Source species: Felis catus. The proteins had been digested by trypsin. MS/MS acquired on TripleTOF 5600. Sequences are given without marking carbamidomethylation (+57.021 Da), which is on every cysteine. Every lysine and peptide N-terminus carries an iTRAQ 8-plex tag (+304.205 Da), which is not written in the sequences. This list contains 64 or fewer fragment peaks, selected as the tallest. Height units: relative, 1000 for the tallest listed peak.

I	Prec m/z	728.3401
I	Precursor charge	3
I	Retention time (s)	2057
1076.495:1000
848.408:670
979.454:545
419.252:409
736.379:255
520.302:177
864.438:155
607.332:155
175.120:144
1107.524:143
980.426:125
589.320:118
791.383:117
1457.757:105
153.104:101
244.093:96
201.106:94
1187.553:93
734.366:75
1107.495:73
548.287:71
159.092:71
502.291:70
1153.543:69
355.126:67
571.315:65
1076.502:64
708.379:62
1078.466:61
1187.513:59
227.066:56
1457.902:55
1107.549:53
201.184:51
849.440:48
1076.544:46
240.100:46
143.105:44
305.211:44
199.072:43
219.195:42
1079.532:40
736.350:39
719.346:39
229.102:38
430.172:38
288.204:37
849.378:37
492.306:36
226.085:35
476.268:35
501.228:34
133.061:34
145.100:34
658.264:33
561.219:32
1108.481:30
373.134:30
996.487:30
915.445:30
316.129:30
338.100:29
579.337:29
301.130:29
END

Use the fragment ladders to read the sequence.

With m/z 728.3401 and charge 3+, the precursor has a neutral mass of 2181.998 Da.

For the y series, read from the C-terminus and start from water plus a proton (19.018):
y1 175.120: +156.102 = R
y2 288.204: +113.084 = L/I
y4 548.287: +260.083 = possibly E + M
y5 734.366: +186.079 = W
y6 791.383: +57.017 = G
y7 848.408: +57.025 = G
y9 1076.502: +228.094 = possibly D + L/I, or E + V, or M + P, or N + N
Mass difference, last y ion to MH+: 1106.50 = a stretch that the mass alone does not identify

b ions: N-terminus first, starting mass one proton (1.007):
b1 419.252: +418.245 = N with the terminal +304.21
b2 520.302: +101.050 = T
b3 607.332: +87.030 = S
b4 736.379: +129.047 = E
b5 864.438: +128.059 = Q
b6 979.454: +115.016 = D
b7 1107.524: +128.070 = Q

Result: NTSEQDQ{228.094}GGW{260.083}LR, incomplete where a mass is shown. Leu and Ile weigh the same, so both are written L.

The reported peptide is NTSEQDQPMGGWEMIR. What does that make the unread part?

Gap 228.094 -> PM (228.093)
Gap 260.083 -> EM (260.083)
Its calculated mass is 2182.009 Da, and the precursor gives 2181.998.

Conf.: very high, 99%
Matched peaks: W immonium (159.092), y1+ (175.120), internal-PM-CO (201.106), internal-PM (229.102), internal-QD (244.093), y2+ (288.204), internal-GGW (301.130), whole tag (305.211), internal-WE (316.129), internal-EQD-H2O (355.126), internal-EQD (373.134), b1+ (419.252), internal-GGWE (430.172), a2+ (492.306), b2-H2O+ (502.291), b2+ (520.302), y4+ (548.287), a3+ (579.337), b3-H2O+ (589.320), b3+ (607.332), internal-PMGGWE (658.264), a4+ (708.379), b4-NH3+ (719.346), y5+ (734.366), b4+ (736.379), y6+ (791.383), y7+ (848.408), b5+ (864.438), b6+ (979.454), y9+ (1076.502), a7+ (1079.532), b7+ (1107.524), b8-NH3+ (1187.553)